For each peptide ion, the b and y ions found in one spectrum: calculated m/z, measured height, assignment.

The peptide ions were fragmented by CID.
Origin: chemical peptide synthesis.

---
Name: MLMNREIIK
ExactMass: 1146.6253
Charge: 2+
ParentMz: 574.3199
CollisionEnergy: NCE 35
ms2:
  1001.527: 999  # b8
  888.443: 809  # b7
  903.508: 330  # y7
  775.359: 300  # b6
  452.258: 200  # y7++
  508.800: 200  # y8++
  260.197: 140  # y2
  772.468: 120  # y6
  373.281: 100  # y3
  245.132: 90  # b2
  444.725: 50  # b7++
  1016.592: 50  # y8
  388.183: 30  # b6++
  502.324: 30  # y4
  646.316: 30  # b5
  658.425: 30  # y5
  376.172: 20  # b3
  386.737: 10  # y6++

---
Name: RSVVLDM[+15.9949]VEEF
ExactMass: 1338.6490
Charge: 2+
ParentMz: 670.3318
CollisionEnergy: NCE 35
ms2:
  587.792: 999  # b10++
  1045.535: 370  # b9
  555.361: 290  # b5
  916.492: 290  # b8
  523.240: 170  # y4
  442.277: 150  # b4
  1174.577: 140  # b10
  817.424: 130  # b7
  785.302: 110  # y6
  898.386: 90  # y7
  295.129: 70  # y2
  343.209: 50  # b3
  424.171: 50  # y3
  458.750: 50  # b8++
  997.455: 50  # y8
  278.184: 20  # b5++
  409.215: 20  # b7++

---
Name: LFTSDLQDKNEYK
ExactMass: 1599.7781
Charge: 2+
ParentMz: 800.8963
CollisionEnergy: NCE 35
ms2:
  670.820: 999  # y11++
  1291.616: 689  # b11
  681.357: 609  # y5
  1037.526: 509  # y8
  920.436: 360  # b8
  310.176: 340  # y2
  1340.633: 340  # y11
  744.354: 330  # y12++
  1239.585: 290  # y10
  553.262: 250  # y4
  924.442: 250  # y7
  1454.680: 230  # b12
  1152.553: 220  # y9
  620.296: 200  # y10++
  564.266: 140  # b5
  519.267: 120  # y8++
  677.350: 100  # b6
  362.207: 80  # b3
  524.769: 80  # b9++
  646.312: 80  # b11++
  1048.531: 80  # b9
  1162.574: 80  # b10
  261.160: 70  # b2
  576.780: 70  # y9++
  439.219: 60  # y3
  727.844: 40  # b12++
  449.239: 20  # b4
  462.725: 20  # y7++

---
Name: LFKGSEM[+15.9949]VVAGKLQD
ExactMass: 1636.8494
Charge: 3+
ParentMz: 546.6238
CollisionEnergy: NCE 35
ms2:
  631.341: 999  # y6
  504.265: 949  # b9++
  560.304: 589  # y5
  454.731: 460  # b8++
  752.913: 410  # b14++
  632.342: 390  # b12++
  689.356: 180  # y13++
  730.409: 180  # y7
  908.455: 170  # b8
  365.708: 130  # y7++
  539.784: 110  # b10++
  503.282: 100  # y4
  488.760: 70  # y9++
  389.255: 60  # b3
  405.197: 60  # b7++
  446.276: 60  # b4
  809.386: 50  # b7
  415.243: 40  # y8++
  316.174: 30  # y6++
  662.351: 30  # b6
  1007.523: 30  # b9
  261.160: 20  # b2
  375.187: 20  # y3
  533.308: 20  # b5
  568.294: 20  # b11++
  625.308: 20  # y12++
  762.890: 20  # y14++
  829.478: 20  # y8
  596.798: 10  # y11++

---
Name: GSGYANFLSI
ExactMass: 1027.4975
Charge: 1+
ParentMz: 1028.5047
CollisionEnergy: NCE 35
ms2:
  810.378: 999  # b8
  897.410: 852  # b9
  697.294: 344  # b7
  884.451: 180  # y8
  593.329: 115  # y5
  550.226: 82  # b6
  827.430: 82  # y7
  664.366: 49  # y6
  436.183: 33  # b5

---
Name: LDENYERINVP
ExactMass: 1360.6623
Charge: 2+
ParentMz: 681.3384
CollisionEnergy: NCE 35
ms2:
  623.807: 999  # b10++
  567.283: 150  # y9++
  1246.606: 150  # b10
  574.273: 110  # b9++
  1147.538: 40  # b9
  1033.495: 30  # b8
  920.411: 20  # b7
  1133.559: 20  # y9
  727.410: 10  # y6

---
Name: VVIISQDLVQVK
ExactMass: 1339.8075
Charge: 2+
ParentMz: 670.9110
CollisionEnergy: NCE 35
ms2:
  916.510: 999  # y8
  571.843: 739  # y10++
  1194.709: 619  # b11
  1029.594: 509  # y9
  967.582: 500  # b9
  374.240: 330  # y3
  1142.678: 330  # y10
  473.308: 320  # y4
  829.478: 290  # y7
  312.228: 260  # b3
  868.514: 260  # b8
  1095.641: 250  # b10
  701.419: 230  # y6
  425.312: 180  # b4
  586.392: 120  # y5
  640.403: 120  # b6
  512.344: 90  # b5
  755.430: 90  # b7
  199.144: 80  # b2
  246.181: 80  # y2
  621.377: 40  # y11++
  458.759: 30  # y8++
  515.301: 30  # y9++